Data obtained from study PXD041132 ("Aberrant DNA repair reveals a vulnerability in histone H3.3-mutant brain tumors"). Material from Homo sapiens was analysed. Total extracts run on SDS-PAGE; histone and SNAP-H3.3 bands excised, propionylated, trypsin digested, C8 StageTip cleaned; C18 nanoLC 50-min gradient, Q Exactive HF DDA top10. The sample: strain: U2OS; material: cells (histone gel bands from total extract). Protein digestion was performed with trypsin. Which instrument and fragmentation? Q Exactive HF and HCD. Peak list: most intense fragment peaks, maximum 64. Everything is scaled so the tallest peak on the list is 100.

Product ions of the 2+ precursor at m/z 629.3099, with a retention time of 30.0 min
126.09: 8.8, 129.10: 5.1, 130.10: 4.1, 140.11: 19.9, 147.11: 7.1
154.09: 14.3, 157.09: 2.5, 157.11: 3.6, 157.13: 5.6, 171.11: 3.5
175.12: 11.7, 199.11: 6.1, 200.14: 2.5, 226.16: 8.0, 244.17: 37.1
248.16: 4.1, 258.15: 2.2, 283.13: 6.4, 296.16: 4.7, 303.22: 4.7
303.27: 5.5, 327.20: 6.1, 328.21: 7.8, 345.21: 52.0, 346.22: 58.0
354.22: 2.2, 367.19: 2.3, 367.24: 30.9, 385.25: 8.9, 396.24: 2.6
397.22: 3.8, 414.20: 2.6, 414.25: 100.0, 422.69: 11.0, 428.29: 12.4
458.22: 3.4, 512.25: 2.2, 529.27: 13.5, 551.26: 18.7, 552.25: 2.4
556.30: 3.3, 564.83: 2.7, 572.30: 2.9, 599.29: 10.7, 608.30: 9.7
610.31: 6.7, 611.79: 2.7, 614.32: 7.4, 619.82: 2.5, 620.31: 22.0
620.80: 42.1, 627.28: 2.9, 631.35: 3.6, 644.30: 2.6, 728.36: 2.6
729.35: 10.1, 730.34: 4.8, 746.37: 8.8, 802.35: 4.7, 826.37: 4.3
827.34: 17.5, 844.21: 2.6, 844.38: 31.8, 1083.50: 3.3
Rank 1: [+42.0106]-MQRRDDPAAR
Reliability: 98%
Molecular formula: C49H84N20O17S
Theoretical neutral mass: 1256.6044 Da
Precursor mass error: +0.7 ppm
Share of listed intensity explained: 41%
Bonds covered: 5 of 9
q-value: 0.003
From protein: KH domain-containing, RNA-binding, signal transduction-associated protein 1 (KHDRBS1, Q07666)
Location: 1-10
Protein's organism: Homo sapiens
Precursor neutral mass: 1256.605 Da
Order not fixed by the main ion series: M1-R3, P7-A9
Peak identities:
126.09: 8.8 n/a, 129.10: 5.1 n/a, 130.10: 4.1 n/a, 140.11: 19.9 n/a, 147.11: 7.1 n/a
154.09: 14.3 n/a, 157.09: 2.5 n/a, 157.11: 3.6 y1-H2O, 157.13: 5.6 n/a, 171.11: 3.5 n/a
175.12: 11.7 y1, 199.11: 6.1 n/a, 200.14: 2.5 n/a, 226.16: 8.0 n/a, 244.17: 37.1 n/a
248.16: 4.1 n/a, 258.15: 2.2 n/a, 283.13: 6.4 n/a, 296.16: 4.7 n/a, 303.22: 4.7 n/a
303.27: 5.5 n/a, 327.20: 6.1 n/a, 328.21: 7.8 n/a, 345.21: 52.0 n/a, 346.22: 58.0 n/a
354.22: 2.2 n/a, 367.19: 2.3 n/a, 367.24: 30.9 n/a, 385.25: 8.9 n/a, 396.24: 2.6 y4-H2O
397.22: 3.8 y4-NH3, 414.20: 2.6 n/a, 414.25: 100.0 y4, 422.69: 11.0 b6^2, 428.29: 12.4 n/a
458.22: 3.4 b3, 512.25: 2.2 n/a, 529.27: 13.5 y5, 551.26: 18.7 n/a, 552.25: 2.4 n/a
556.30: 3.3 int(QRRD), 564.83: 2.7 n/a, 572.30: 2.9 n/a, 599.29: 10.7 n/a, 608.30: 9.7 n/a
610.31: 6.7 n/a, 611.79: 2.7 n/a, 614.32: 7.4 b4, 619.82: 2.5 n/a, 620.31: 22.0 precursor-H2O^2
620.80: 42.1 precursor-NH3^2, 627.28: 2.9 n/a, 631.35: 3.6 n/a, 644.30: 2.6 y6, 728.36: 2.6 n/a
729.35: 10.1 b5, 730.34: 4.8 n/a, 746.37: 8.8 n/a, 802.35: 4.7 n/a, 826.37: 4.3 b6-H2O
827.34: 17.5 b6-NH3, 844.21: 2.6 n/a, 844.38: 31.8 b6, 1083.50: 3.3 b9